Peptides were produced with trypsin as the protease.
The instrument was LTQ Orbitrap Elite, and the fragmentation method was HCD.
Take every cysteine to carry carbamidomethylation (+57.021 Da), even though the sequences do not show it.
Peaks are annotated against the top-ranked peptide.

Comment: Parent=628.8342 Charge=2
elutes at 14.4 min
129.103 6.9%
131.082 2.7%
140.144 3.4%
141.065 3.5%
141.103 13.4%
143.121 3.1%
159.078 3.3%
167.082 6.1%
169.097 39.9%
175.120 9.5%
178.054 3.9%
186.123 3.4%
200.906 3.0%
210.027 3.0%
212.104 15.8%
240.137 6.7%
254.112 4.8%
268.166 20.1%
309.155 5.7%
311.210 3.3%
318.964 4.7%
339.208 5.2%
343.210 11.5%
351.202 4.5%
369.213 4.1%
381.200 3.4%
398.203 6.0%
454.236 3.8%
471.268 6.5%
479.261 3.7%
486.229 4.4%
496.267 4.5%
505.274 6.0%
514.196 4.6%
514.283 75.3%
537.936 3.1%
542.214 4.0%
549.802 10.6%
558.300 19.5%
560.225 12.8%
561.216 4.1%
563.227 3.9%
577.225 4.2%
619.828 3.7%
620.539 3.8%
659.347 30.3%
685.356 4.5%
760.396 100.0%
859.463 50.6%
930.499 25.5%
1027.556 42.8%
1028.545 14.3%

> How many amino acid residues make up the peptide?
Peptide length = 13 residues.

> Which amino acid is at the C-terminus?
Residue: arginine (R).

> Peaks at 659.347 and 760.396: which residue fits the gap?
Gap 101.049: threonine (T), residue mass 101.048.

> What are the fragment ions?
{"175.120": "y1", "343.210": "y3", "471.268": "y4", "558.300": "y5", "659.347": "y6", "760.396": "y7", "859.463": "y8", "930.499": "y9", "1027.556": "y10", "514.283": "y10++", "549.802": "y11++", "159.078": "b2", "398.203": "b5", "454.236": "y4-NH3", "505.274": "y10-H2O++", "141.065": "b2-H2O", "212.104": "b3-H2O", "309.155": "b4-H2O", "479.261": "b6-H2O", "131.082": "a2", "619.828": "parent-H2O++", "141.103": "internal AP-CO", "169.097": "internal AP", "240.137": "internal APA", "268.166": "internal PAV", "369.213": "internal PAVT"}

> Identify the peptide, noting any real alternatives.
ASAPAVTTSQPAR [firm, 99%]

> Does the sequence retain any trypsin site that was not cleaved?
None.